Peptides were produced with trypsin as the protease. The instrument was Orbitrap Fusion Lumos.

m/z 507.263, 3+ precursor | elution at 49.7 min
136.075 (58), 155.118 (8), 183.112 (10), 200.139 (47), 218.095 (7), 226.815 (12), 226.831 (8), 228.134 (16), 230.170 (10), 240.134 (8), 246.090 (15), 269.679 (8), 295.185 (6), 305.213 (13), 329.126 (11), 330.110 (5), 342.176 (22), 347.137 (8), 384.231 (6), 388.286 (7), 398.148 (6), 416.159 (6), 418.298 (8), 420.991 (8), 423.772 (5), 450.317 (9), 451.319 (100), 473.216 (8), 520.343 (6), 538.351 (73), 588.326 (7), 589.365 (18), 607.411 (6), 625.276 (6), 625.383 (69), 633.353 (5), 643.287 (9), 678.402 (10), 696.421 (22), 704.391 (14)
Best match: NINMTSYASSK(tmtpro)
Match confidence: 99%
PTMs: a TMTpro tag on K11
Theoretical neutral mass: 1518.7673 Da
Bonds covered: 7 of 10
Marked peaks:
mz,ion
451.32,y1 +K(tmtpro)
538.35,y2 +S
269.68,y2++
625.38,y3 +S
696.42,y4 +A
228.13,b2 +NI
342.18,b3 +N
473.22,b4 +M
520.34,y2-H2O
643.29,b6-H2O
200.14,a2
218.10,int(NM-CO)
246.09,int(NM)
329.13,int(NMT-H2O)
347.14,int(NMT)
136.08,imm. Y
305.21,intact tag